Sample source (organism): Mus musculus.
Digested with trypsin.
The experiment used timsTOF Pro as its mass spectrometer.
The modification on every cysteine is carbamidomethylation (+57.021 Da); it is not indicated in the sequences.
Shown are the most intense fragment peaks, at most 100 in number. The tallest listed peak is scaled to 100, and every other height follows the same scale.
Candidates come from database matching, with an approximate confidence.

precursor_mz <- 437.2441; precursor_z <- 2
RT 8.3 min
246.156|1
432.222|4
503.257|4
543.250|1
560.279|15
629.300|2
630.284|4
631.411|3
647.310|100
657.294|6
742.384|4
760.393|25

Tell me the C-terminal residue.
Arginine, symbol R.

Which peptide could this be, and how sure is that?
ILSGAGEAR (0.99)

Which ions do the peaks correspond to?
246.156  y2
432.222  y4
503.257  y5
560.279  y6
647.310  y7
760.393  y8
543.250  y6-NH3
629.300  y7-H2O
630.284  y7-NH3
742.384  y8-H2O

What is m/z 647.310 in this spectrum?
The annotation at m/z 647.310 is y7, which stands for the last 7 residues (SGAGEAR), charge 1+.

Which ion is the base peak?
m/z 647.310 is due to y7, that is, the last 7 residues (SGAGEAR), charge 1+.

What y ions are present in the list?
y2, y4, y5, y6, y7 and y8.

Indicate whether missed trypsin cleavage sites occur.
Missed cleavages: none.